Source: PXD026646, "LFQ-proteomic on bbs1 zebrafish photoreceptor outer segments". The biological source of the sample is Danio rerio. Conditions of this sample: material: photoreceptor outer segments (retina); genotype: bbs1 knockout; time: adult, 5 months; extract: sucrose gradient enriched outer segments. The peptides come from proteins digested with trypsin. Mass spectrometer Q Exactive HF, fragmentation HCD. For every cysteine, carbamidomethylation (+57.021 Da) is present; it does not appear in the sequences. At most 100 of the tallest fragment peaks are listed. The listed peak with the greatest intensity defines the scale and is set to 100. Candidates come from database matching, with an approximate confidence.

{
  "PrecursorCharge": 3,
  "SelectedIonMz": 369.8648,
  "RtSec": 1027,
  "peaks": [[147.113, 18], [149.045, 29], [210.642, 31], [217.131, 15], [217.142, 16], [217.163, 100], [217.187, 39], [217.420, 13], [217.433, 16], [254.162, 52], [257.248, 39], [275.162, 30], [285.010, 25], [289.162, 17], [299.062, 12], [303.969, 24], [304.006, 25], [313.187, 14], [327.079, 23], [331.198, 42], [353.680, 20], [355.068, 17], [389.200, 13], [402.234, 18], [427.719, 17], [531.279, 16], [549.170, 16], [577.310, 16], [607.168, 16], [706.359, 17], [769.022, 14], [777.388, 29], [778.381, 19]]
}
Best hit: PRPPEEAPSK [confident, 99%]
Elemental formula: C48H78N14O16
Theoretical neutral mass: 1106.5720 Da
Mass error: +0.5 ppm
Intensity explained: 36%
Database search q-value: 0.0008
Source protein: Phosphatidylinositol 5-phosphate 4-kinase type-2 alpha (pip4k2ab, A0A8M2BAK4)
Species: Danio rerio
Precursor neutral mass: 1106.573 Da
Residues whose order the peaks leave open: P1-R2, P3-E5, P8-S9
Ion assignments:
b2	254.162
y3	331.198
b7	777.388
b6^2	353.680
y1	147.113
y4	402.234
b5^2	289.162
y8^2	427.719
b6	706.359
y5	531.279
b5	577.310
y3-H2O	313.187
b7^2	389.200